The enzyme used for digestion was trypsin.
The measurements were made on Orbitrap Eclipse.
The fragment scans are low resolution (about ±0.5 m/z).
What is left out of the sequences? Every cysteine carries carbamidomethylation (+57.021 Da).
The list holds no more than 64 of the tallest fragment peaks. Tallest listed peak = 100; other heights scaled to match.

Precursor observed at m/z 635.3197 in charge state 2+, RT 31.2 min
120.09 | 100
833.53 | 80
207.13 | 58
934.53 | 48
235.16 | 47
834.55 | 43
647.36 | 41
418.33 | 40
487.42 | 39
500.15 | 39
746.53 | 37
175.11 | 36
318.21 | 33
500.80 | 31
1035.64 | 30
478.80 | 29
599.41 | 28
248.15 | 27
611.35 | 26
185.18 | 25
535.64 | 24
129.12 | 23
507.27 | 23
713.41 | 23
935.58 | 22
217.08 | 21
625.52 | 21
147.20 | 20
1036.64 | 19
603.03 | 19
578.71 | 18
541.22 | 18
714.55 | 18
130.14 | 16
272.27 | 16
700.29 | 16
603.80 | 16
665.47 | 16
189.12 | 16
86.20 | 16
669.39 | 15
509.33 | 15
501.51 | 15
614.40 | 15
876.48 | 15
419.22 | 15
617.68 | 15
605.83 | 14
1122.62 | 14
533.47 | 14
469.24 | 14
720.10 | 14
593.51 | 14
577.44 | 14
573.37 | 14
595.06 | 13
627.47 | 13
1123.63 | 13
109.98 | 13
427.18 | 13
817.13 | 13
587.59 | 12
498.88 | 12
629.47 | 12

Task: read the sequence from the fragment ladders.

The neutral mass calculated from the precursor m/z 635.3197 and charge 2+ is 1268.625 Da.

We read the y series from the C-terminus, starting from water plus a proton (19.018):
y1 147.20: +128.18 = K/Q
y2 248.15: +100.95 = T
y4 418.33: +170.18 = a gap that fits A + V, or G + L/I (order open)
y5 533.47: +115.14 = D
y6 647.36: +113.89 = N
y7 746.53: +99.17 = V
y8 833.53: +87.00 = S
y9 934.53: +101.00 = T
y10 1035.64: +101.11 = T
y11 1122.62: +86.98 = S
The gap from the last y ion to the whole peptide (MH+) is 147.01, which corresponds to F

Combined: FSTTSVND<170.18>T(K/Q). These steps give only the mass of each gap.

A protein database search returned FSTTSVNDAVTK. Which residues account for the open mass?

- AV: calculated 170.106, observed 170.18
Peptide mass: 1268.625 Da (calculated).

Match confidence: 0.99
Peaks accounted for: y1 +K (147.20); y2 +T (248.15); y4 +AV (418.33); y5 +D (533.47); y6 +N (647.36); y7 +V (746.53); y8 +S (833.53); y9 +T (934.53); y10 +T (1035.64); y11 +S (1122.62); b2 +FS (235.16); y1-H2O (129.12); b2-H2O (217.08); b3-H2O (318.21); a2 (207.13); y8 iso1 (834.55); y9 iso1 (935.58); y10 iso1 (1036.64)